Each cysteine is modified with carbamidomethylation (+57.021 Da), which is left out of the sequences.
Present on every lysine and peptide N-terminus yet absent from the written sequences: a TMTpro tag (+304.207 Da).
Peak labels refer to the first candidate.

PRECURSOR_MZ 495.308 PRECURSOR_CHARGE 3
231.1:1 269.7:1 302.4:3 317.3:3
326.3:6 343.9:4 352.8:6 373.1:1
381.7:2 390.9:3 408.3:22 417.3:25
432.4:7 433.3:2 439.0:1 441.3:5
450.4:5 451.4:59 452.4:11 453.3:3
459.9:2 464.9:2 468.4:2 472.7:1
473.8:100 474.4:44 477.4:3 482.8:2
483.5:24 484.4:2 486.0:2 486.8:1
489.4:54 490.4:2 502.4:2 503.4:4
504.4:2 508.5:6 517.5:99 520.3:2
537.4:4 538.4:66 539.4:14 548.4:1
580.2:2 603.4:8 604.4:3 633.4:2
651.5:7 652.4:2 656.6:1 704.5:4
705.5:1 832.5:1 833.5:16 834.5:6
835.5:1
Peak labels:
ion	m/z
y1	451.4
y2	538.4
y3	651.5
y3^2	326.3
y4^2	390.9
y5^2	441.3
b3	603.4
b4	704.5
b4^2	352.8
b5	833.5
b5^2	417.3
b6^2	473.8
b7^2	517.5
y3-H2O	633.4
y5-H2O^2	432.4
b4-H2O^2	343.9
b5-H2O^2	408.3
b7-H2O^2	508.5
precursor-H2O^3	489.4
y1 13C	452.4
y2 13C	539.4
b3 13C	604.4
y3 13C	652.4
b4 13C	705.5
b5 13C	834.5
Candidates:
* QAVTELSK	very strong
Mods: only the fixed ones
Elemental formula: C53[13C]14H116N12[15N]4O20
Measured neutral mass: 1482.902 Da
Residues the ladder does not order: Q1-V3

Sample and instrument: The biological source of the sample is Homo sapiens. Conditions of this sample: strain: HEK293A; material: cells; extract: streptavidin pulldown of biotinylated proteins; multiplexed conditions: Galphaq(Q209L)-TurboID, Galphaq(wild type)-TurboID, TurboID-CaaX control. The proteins underwent trypsin digestion. For these measurements the instrument was Orbitrap Fusion and fragmentation was done by CID. The fragment scans are low resolution (about ±0.5 m/z).